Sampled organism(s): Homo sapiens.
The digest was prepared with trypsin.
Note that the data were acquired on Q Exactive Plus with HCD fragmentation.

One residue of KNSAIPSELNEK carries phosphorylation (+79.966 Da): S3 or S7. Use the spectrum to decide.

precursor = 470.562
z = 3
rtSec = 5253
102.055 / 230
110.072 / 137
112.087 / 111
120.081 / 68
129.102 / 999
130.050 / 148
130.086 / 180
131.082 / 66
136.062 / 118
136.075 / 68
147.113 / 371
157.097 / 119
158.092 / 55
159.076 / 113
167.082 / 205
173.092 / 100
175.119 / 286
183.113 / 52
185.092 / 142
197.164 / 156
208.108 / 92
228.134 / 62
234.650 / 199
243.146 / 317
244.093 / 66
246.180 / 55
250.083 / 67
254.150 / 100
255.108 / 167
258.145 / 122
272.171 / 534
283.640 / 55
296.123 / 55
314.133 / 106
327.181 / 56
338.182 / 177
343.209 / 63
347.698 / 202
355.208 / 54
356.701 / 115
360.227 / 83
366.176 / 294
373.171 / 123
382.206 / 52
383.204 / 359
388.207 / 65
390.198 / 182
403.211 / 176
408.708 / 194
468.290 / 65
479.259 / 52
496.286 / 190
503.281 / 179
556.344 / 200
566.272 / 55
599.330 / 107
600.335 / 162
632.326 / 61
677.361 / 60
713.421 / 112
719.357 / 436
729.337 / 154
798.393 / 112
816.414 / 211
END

The modified site is S3, giving KNS[+79.9663]AIPSELNEK. S3 accounts for y7(2+) at 408.708, y6 at 719.357 and y7 at 816.414, which S7 cannot do.

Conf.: confident
Matched peaks:
102.06: immonium E
129.10: y1-H2O
130.09: y1-NH3
147.11: y1
243.15: b2
258.15: y2-H2O
296.12: internal-PSE-H2O
314.13: internal-PSE
373.17: y3-NH3
383.20: b4-H3PO4
390.20: y3
408.71: y7(2+)
496.29: b5-H3PO4
503.28: y4
632.33: y5
719.36: y6
798.39: y7-H2O
816.41: y7